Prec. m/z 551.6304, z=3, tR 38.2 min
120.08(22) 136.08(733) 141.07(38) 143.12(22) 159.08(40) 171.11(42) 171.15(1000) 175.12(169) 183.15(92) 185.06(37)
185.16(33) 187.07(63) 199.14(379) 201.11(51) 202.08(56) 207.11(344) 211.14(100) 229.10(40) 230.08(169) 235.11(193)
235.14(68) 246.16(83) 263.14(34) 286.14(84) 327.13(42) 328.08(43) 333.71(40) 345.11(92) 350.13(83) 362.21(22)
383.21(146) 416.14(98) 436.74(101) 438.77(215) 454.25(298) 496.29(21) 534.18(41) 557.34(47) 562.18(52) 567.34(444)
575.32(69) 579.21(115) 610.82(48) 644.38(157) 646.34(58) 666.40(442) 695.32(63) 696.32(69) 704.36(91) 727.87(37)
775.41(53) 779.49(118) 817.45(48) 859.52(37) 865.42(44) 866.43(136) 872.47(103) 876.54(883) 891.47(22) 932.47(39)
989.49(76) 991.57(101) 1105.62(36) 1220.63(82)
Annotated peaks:
| m/z | ion |
|---|---|
| 136.08 | Imm-Y |
| 159.08 | internal AD-CO |
| 171.15 | a2 |
| 175.12 | y1 |
| 183.15 | internal PI-CO |
| 187.07 | internal AD |
| 199.14 | b2 |
| 202.08 | internal DN-CO |
| 207.11 | internal YA-CO |
| 211.14 | internal PI |
| 230.08 | internal DN |
| 235.11 | internal YA |
| 246.16 | y2 |
| 263.14 | internal VY |
| 327.13 | internal NDP |
| 333.71 | y6++ |
| 345.11 | internal DND |
| 350.13 | internal YAD |
| 362.21 | b3 |
| 383.21 | y3 |
| 416.14 | internal ADND |
| 438.77 | y8++ |
| 454.25 | y4 |
| 496.29 | y9++ |
| 567.34 | y5 |
| 610.82 | y11++ |
| 646.34 | y12++ |
| 666.40 | y6 |
| 704.36 | b13++ |
| 727.87 | y13++ |
| 779.49 | y7 |
| 859.52 | y8-NH3 |
| 876.54 | y8 |
| 991.57 | y9 |
| 1105.62 | y10 |
| 1220.63 | y11 |
Candidate: VVYADNDPIVLAHAR (confident)
Mods: none
Formula: C74H117N21O22
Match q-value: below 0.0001
Measured neutral mass: 1651.869 Da
Residues the ladder does not order: none

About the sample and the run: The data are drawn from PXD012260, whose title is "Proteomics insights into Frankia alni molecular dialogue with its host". The biological source of the sample is Frankia alni ACN14a. Sample details: strain: ACN14a. Peptides were generated by digestion with trypsin. Run on Q Exactive.